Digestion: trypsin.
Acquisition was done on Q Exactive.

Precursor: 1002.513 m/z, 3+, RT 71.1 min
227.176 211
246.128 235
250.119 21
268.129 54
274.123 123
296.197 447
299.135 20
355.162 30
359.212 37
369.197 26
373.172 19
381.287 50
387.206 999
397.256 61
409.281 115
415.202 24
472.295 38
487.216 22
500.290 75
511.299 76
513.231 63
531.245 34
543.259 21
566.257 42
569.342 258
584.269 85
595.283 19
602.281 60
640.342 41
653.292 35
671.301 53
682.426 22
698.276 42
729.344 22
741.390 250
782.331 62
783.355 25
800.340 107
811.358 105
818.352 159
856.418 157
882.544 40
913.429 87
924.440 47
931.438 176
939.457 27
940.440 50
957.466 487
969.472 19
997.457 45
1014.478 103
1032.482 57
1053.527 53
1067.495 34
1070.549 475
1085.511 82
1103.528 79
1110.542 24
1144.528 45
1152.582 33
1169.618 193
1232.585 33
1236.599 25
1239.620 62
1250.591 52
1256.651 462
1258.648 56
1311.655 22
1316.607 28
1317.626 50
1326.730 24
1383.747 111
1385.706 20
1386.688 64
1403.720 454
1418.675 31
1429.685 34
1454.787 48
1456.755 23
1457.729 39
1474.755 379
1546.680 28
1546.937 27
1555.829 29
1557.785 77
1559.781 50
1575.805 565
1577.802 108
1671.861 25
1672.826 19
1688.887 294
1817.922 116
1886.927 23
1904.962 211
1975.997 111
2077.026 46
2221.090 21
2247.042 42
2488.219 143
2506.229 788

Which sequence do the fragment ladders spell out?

Precursor m/z 1002.513, charge 3+, neutral mass 3004.517 Da.

The y ions, taken from the C-terminus, build up from water plus a proton (19.018):
y? 397.256: +378.238 = residues not identified by this step
y? 511.299: +114.043 = N
y? 640.342: +129.043 = E
y? 741.390: +101.048 = T
y? 856.418: +115.028 = D
y? 957.466: +101.048 = T
y? 1070.549: +113.083 = L/I
y? 1169.618: +99.069 = V
y? 1256.651: +87.033 = S
y? 1403.720: +147.069 = F
y? 1474.755: +71.035 = A
y? 1575.805: +101.050 = T
y? 1688.887: +113.082 = L/I
y? 1817.922: +129.035 = E
y? 1904.962: +87.040 = S
y? 1975.997: +71.035 = A
y? 2221.090: +245.093 = perhaps M + N (order unknown)
y? 2506.229: +285.139 = perhaps E + R, or V + W (order unknown)
From the last y ion to the whole peptide (MH+): 499.30 = residues not identified by this step

b ladder (N-terminus first), start = proton (1.007):
b2 227.176: +226.169 = possibly L/I + L/I
b3 387.206: +160.030 = C(+57.02)
b4 500.290: +113.084 = L/I
b? 1317.626: +817.336 = residues not identified by this step

The steps fix {226.169}C(+57.02)L{285.139}{245.093}ASELTAFSVLTDTEN{378.238}, where a mass stands for residues that they leave open. L = Leu or Ile.

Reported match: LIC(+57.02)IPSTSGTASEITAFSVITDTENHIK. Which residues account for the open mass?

Gap 226.169 -> LI (226.168)
Gap 285.139 -> PST (285.132)
Gap 245.093 -> SGT (245.101)
Gap 378.238 -> HIK (378.238)
Peptide mass: 3004.506 Da (calculated).

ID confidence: 0.99
Assignments: 387.206 [b_3] | 2506.229 [y_24] | 1575.805 [y_14] | 957.466 [y_8] | 1070.549 [y_9] | 1256.651 [y_11] | 1403.720 [y_12] | 1474.755 [y_13] | 1688.887 [y_15] | 741.390 [y_6] | 246.128 [internal-IC(+57.02)-CO] | 1904.962 [y_17] | 227.176 [b_2] | 1169.618 [y_10] | 856.418 [y_7] | 2488.219 [y_24-H2O] | 274.123 [internal-IC(+57.02)] | 1817.922 [y_16] | 1975.997 [y_18] | 1557.785 [y_14-H2O] | 511.299 [y_4] | 500.290 [b_4] | 1386.688 [y_12-NH3] | 1239.620 [y_11-NH3] | 397.256 [y_3] | 1053.527 [y_9-NH3] | 940.440 [y_8-NH3] | 1317.626 [b_13] | 640.342 [y_5] | 1457.729 [y_13-NH3] | 472.295 [a_4] | 359.212 [a_3] | 531.245 [internal-PSTSGT] | 1152.582 [y_10-NH3] | 939.457 [y_8-H2O] | 369.197 [b_3-H2O] | 1671.861 [y_15-NH3] | 1456.755 [y_13-H2O] | 2221.090 [y_21] | 1385.706 [y_12-H2O] | 373.172 [internal-PSTS]